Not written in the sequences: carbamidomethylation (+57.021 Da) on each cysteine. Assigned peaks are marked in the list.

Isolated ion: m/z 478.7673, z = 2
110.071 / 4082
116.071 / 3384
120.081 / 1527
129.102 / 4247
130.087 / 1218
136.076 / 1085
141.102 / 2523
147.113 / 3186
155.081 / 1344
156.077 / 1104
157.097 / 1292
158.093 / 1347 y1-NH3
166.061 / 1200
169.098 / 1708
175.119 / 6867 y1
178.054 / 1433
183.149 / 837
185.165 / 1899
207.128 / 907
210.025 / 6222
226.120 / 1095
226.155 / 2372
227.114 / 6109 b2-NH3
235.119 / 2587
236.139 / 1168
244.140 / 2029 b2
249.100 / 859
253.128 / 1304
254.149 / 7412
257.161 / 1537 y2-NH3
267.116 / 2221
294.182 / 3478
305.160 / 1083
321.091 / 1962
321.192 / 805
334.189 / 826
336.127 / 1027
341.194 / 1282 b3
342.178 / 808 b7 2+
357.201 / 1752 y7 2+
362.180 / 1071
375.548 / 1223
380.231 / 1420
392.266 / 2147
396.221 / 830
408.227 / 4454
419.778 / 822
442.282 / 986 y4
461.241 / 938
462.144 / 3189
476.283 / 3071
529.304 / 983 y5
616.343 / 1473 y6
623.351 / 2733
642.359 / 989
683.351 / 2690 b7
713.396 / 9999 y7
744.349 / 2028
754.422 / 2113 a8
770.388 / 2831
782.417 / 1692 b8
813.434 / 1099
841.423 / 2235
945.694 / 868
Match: SRPSSPAVR [99%]
PTMs: none; Molecular formula: C39H69N15O13; Theoretical neutral mass: 955.5199 Da; Precursor error: +0.1 ppm; Share of listed intensity explained: 30%; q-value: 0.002; Protein match: Zinc finger Ran-binding domain-containing protein 2 (Zranb2, Q9R020); Observed mass: 955.520 Da; Order not fixed by the main ion series: S1-R2, P6-A7

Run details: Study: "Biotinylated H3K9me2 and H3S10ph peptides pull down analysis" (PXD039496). Organism(s): Mus musculus. Recorded for this sample: strain: EGFP-SSC cell line; material: spermatogonial stem cell lysate; treatment: H3S10ph peptide bait; time: 48 h differentiation co-culture; extract: biotin-streptavidin peptide pull-down, on-bead digest. Digestion of the proteins employed trypsin. Tandem mass spectra were obtained on Orbitrap Fusion Lumos. Peaks come from MaxQuant's processed lists, in which most multiply charged fragments are given as 1+.